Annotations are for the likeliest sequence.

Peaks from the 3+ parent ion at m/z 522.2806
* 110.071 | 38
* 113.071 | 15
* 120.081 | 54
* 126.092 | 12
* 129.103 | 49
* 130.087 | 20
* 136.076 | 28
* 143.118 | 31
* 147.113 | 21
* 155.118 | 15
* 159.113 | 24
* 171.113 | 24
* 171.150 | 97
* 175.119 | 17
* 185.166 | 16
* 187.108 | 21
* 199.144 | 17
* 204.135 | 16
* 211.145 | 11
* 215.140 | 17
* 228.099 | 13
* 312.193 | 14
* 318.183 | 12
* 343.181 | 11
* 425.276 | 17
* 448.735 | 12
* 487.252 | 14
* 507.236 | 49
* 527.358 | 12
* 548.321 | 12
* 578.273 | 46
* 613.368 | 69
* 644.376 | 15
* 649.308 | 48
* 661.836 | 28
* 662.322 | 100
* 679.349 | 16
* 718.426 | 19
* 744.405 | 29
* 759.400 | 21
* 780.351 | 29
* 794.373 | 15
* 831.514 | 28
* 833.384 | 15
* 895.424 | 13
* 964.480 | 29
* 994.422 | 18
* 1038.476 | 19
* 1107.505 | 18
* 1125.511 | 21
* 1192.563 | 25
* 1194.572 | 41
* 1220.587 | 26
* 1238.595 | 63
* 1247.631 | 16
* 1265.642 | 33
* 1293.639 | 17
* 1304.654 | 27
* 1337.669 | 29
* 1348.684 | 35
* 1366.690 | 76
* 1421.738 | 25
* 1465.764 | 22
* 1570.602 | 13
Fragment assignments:
147.113	y1 +K
527.358	y5
794.373	y7 +D[Cation:Ca]N
895.424	y8 +T
1265.642	y12
1366.690	y13 +T
1465.764	y14 +V
199.144	b2 +VV
1038.476	b10
1192.563	b12 +PG
129.103	y1-H2O
130.087	y1-NH3
1247.631	y12-H2O
1348.684	y13-H2O
171.150	a2
Best match: VVTSGIITDNPGLLK and a calcium ion in place of two protons (+37.947 Da), position not fixed by the fragments (confidence 90%)

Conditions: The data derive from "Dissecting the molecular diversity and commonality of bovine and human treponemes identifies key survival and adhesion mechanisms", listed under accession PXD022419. Recorded for this sample: organism: Treponema phagedenis; material: cell pellet. For digestion, trypsin was used. The data come from Q Exactive.